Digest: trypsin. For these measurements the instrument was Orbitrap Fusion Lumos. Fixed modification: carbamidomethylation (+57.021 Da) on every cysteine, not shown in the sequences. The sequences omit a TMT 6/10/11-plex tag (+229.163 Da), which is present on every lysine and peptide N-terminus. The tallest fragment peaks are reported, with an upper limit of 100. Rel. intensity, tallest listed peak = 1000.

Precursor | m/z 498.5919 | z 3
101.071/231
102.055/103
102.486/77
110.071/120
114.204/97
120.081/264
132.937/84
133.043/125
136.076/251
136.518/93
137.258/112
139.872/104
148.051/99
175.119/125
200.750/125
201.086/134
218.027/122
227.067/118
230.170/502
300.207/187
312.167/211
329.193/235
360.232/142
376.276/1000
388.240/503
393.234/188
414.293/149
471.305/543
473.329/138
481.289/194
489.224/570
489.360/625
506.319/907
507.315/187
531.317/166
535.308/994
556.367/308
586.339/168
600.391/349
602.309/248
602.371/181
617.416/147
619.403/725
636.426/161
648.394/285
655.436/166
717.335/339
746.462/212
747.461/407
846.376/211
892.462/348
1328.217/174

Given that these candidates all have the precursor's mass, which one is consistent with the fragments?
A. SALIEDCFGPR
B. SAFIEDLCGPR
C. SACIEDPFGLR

B fits best. Per candidate, the matched b and y ions number 3 for A, 10 for B and 2 for C.

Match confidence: almost certain, 99%
Peak labels:
102.06,Imm-E
120.08,Imm-F
133.04,Imm-C(cam)
175.12,y1+
230.17,whole tag
312.17,y3-NH3+
329.19,y3+
388.24,b2+
489.22,y4+
507.32,a3+
535.31,b3+
602.31,y5+
648.39,b4+
717.34,y6+
846.38,y7+
892.46,b6+
Probable co-eluting peptide: YLLQEQLK (3+, m/z 498.31): y1+ 376.28, y2+ 489.36, b2+ 506.32, y3+ 617.42, b3+ 619.40, y4+ 746.46, b4+ 747.46